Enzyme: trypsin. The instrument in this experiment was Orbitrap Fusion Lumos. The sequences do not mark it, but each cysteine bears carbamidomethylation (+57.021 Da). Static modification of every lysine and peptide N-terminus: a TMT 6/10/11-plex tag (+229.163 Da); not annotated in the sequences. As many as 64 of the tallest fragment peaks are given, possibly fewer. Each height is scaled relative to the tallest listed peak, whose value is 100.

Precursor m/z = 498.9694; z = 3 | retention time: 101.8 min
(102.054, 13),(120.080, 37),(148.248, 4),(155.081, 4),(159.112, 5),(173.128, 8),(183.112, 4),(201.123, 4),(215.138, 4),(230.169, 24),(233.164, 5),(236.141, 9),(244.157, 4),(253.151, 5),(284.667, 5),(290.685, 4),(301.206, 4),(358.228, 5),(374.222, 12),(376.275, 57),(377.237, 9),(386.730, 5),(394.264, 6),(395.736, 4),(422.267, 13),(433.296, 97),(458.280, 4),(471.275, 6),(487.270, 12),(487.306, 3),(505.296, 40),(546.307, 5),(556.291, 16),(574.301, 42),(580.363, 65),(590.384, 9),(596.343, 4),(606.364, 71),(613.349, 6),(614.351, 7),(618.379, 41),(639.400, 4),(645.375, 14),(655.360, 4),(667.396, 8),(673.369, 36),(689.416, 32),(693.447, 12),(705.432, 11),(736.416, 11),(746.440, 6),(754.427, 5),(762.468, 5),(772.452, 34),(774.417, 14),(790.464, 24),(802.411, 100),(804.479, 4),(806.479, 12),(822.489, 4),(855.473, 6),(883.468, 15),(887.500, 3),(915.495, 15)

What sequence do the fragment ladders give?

The precursor sits at m/z 498.9694 with charge 3+, so the neutral mass is 1493.886 Da.

y series, C-terminal residue first, counted from water plus a proton (19.018):
y1 376.275: +357.257 = K(+229.16)
y3 606.364: +230.089 = a gap that could be E + T, or M + V
y4 705.432: +99.068 = V
y5 806.479: +101.047 = T
From the last y ion up to MH+: 688.41 = residues not identified by this step

b series, read from the N-terminus, starting from a proton (1.007):
b1 377.237: +376.230 = F with the terminal +229.16
b2 505.296: +128.059 = Q
b3 618.379: +113.083 = L/I
b4 689.416: +71.037 = A
b5 790.464: +101.048 = T

Combined: FQLATV(230.089 Da)K. These steps give only the mass of each gap. L stands for leucine or isoleucine, which have the same mass.

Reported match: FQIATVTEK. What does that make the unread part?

230.089 Da is TE, whose residues add up to 230.090.
Calculated mass 1493.886 Da; observed 1493.886 Da.

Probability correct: 0.99
Fragment assignments: 102.054 (Imm-E) | 120.080 (Imm-F) | 230.169 (intact tag) | 244.157 (y2-H2O 2+) | 376.275 (y1) | 377.237 (b1) | 487.306 (y2-H2O) | 505.296 (b2) | 590.384 (a3) | 606.364 (y3) | 618.379 (b3) | 689.416 (b4) | 705.432 (y4) | 762.468 (a5) | 772.452 (b5-H2O) | 790.464 (b5) | 806.479 (y5)